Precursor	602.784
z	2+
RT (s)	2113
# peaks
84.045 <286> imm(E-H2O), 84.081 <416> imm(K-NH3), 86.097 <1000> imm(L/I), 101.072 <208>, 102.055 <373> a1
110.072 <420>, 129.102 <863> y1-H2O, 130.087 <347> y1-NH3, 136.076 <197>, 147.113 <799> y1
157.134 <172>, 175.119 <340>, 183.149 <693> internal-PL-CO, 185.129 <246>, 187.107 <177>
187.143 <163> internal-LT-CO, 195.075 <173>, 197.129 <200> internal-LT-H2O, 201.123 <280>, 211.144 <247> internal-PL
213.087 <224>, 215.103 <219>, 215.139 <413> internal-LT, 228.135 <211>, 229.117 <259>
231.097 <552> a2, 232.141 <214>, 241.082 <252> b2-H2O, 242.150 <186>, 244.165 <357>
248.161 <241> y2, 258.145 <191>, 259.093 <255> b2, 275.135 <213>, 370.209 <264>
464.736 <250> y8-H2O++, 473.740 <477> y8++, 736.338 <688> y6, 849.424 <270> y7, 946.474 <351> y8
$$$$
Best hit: EEPLTEEETK, 99%
Mods: none | Formula: C50H81N11O23 | Theoretical neutral mass: 1203.5507 Da | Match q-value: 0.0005 | Residues the ladder does not order: T5-E8

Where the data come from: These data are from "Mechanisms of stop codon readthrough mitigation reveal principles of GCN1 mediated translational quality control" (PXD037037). Species in the dataset: Caenorhabditis elegans and Homo sapiens. Digestion of the proteins employed trypsin. Tandem mass spectra were obtained on Q Exactive HF by means of HCD fragmentation.